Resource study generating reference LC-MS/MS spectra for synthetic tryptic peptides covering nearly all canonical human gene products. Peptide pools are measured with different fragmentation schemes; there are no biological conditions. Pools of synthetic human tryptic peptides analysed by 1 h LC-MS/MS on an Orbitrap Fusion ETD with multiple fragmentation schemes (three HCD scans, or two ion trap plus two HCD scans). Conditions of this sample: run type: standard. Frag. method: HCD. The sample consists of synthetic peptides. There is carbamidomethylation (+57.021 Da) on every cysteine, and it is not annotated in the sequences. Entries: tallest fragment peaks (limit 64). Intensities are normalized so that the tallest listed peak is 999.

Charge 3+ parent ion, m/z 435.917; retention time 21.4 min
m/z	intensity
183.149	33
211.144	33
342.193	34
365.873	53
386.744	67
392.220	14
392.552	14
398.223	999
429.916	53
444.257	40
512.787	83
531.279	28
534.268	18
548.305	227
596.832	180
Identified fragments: 386.744 = y7^2 | 444.257 = y8^2 +D | 512.787 = y9^2 +H | 342.193 = y9^3 | 548.305 = y10^2 +A | 365.873 = y10^3 | 596.832 = y11^2 +P | 398.223 = y11^3 | 211.144 = b2 +LP | 534.268 = b5 +AHD | 183.149 = a2 | 429.916 = precursor-H2O^3
Top hit: LPAHDLSGRLAR 0.90
PTMs: none
Elemental formula: C56H96N20O16
Calculated mass: 1304.7313 Da
Intensity explained: 97%
Order not fixed by the main ion series: L6-R12